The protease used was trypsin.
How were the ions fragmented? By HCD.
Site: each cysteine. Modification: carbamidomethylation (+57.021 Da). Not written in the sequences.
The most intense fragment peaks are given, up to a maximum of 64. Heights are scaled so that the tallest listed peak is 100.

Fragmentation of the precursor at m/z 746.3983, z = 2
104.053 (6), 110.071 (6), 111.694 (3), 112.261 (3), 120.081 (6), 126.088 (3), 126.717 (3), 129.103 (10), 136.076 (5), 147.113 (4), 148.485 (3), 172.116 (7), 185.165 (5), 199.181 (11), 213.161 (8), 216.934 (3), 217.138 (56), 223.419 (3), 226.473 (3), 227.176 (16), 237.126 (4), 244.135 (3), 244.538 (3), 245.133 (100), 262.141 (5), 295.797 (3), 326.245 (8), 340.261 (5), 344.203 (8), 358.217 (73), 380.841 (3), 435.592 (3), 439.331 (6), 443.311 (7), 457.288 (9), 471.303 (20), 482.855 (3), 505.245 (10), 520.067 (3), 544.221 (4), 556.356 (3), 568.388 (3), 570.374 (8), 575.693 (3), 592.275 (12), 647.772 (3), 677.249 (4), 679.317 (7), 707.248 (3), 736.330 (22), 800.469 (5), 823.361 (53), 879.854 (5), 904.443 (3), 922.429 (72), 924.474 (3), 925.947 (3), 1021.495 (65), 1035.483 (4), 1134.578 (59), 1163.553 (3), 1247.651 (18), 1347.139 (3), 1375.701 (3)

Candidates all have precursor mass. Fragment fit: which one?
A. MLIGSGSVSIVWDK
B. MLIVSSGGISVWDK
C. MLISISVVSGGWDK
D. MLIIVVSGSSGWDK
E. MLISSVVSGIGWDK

D, which is MLIIVVSGSSGWDK.

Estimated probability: 99%
Assigned peaks: y1 (147.11), y2 (262.14), y4 (505.25), y5 (592.28), y7 (736.33), y8 (823.36), y9 (922.43), y10 (1021.50), y11 (1134.58), b2 (245.13), b3 (358.22), b4 (471.30), b5 (570.37), y1-18 (129.10), a2 (217.14), IV-28 internal (185.17), LI-28 internal (199.18), IV internal (213.16), LI internal (227.18), IIV internal (326.25), LII internal (340.26), LIIV internal (439.33), imm M (104.05)